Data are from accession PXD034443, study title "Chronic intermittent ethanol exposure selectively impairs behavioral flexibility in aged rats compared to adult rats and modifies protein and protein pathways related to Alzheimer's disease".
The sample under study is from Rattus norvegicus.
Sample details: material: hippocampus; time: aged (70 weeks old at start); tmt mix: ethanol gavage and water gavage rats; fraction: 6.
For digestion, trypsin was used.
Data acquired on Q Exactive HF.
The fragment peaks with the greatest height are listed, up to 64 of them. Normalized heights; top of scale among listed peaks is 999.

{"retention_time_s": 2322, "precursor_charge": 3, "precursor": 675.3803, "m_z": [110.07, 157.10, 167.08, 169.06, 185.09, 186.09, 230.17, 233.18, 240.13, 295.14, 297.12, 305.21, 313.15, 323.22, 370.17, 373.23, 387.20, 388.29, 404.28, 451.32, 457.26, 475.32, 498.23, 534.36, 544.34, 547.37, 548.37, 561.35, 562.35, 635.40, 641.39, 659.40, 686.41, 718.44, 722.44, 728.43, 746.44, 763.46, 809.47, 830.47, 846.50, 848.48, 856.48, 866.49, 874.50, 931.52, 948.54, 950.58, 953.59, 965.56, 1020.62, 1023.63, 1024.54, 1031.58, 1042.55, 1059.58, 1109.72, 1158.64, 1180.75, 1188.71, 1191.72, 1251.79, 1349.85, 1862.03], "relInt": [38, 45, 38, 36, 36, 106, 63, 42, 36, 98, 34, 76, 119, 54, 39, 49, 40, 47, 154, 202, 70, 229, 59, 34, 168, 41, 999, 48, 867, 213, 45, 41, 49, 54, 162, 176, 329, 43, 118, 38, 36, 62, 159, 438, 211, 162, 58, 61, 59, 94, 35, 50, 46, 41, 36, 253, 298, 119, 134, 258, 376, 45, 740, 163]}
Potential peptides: {"(tmtpro)-VASPSQGQVGSSSPK(tmtpro)": 0.99}
Modified residues: a TMTpro tag on the N-terminus and a TMTpro tag on K15
Elemental formula: C74[13C]14H148N20[15N]4O29
Intensity explained: 67%
Organism: Rattus norvegicus
Measured neutral mass: 2023.119 Da
Annotation:
internal-VG: 157.10
internal-SP-H2O: 167.08
internal-SP: 185.09
internal-QG: 186.09
internal-PSQ-H2O: 295.14
whole tag: 305.21
internal-PSQ: 313.15
internal-PSQG: 370.17
b1: 404.28
y1: 451.32
b2: 475.32
internal-PSQGQ: 498.23
a3: 534.36
b3-H2O: 544.34
y2: 548.37
b3: 562.35
y3: 635.40
b4-H2O: 641.39
b4: 659.40
a5: 718.44
y4: 722.44
b5-H2O: 728.43
b5: 746.44
y5: 809.47
a6: 846.50
y6-H2O: 848.48
b6-H2O: 856.48
y6: 866.49
b6: 874.50
b7: 931.52
y7-NH3: 948.54
y7: 965.56
a8: 1031.58
b8-NH3: 1042.55
b8: 1059.58
b9: 1158.64